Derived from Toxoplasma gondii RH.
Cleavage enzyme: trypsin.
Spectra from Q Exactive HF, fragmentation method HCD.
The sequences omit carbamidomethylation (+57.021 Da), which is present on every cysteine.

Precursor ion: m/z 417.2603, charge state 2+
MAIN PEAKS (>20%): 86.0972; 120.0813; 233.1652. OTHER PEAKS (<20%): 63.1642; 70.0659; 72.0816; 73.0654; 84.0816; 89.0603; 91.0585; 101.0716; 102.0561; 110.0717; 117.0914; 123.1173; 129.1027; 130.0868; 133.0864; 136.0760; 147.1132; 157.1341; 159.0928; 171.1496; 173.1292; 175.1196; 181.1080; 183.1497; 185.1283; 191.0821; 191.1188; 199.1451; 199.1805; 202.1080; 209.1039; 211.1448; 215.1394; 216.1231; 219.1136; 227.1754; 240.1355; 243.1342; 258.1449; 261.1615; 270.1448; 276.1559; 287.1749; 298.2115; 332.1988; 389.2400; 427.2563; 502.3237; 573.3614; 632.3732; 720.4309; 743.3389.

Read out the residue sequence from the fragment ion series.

In neutral form, the 2+ precursor at m/z 417.2603 has a mass of 832.506 Da.

y ions in order from the C-terminus, measured from water plus a proton (19.018):
y1 147.1132: +128.0954 = K
y2 276.1559: +129.0427 = E
y3 389.2400: +113.0841 = L/I
y4 502.3237: +113.0837 = L/I
y5 573.3614: +71.0377 = A
y6 720.4309: +147.0695 = F
Remaining mass between the last y ion and MH+: 113.08 = L/I

We read the b series from the N-terminus, starting from a proton (1.007):
b2 261.1615: +260.1542 = tentatively F + L/I, order unknown
b3 332.1988: +71.0373 = A

Peptide matched to the spectrum: LFALLEK, computed mass 832.506 Da. The ladders do not distinguish L from I.

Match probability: 99%
Marked peaks: 84.0816 -> immonium K-NH3 | 86.0972 -> immonium L/I | 102.0561 -> immonium E | 120.0813 -> immonium F | 129.1027 -> y1-H2O | 130.0868 -> y1-NH3 | 147.1132 -> y1 | 157.1341 -> internal AL-CO | 185.1283 -> internal AL | 191.1188 -> internal FA-CO | 199.1805 -> internal LL-CO | 215.1394 -> internal LE-CO | 219.1136 -> internal FA | 227.1754 -> internal LL | 233.1652 -> a2 | 243.1342 -> internal LE | 258.1449 -> y2-H2O | 261.1615 -> b2 | 276.1559 -> y2 | 298.2115 -> internal ALL | 332.1988 -> b3 | 389.2400 -> y3 | 427.2563 -> internal ALLE | 502.3237 -> y4 | 573.3614 -> y5 | 720.4309 -> y6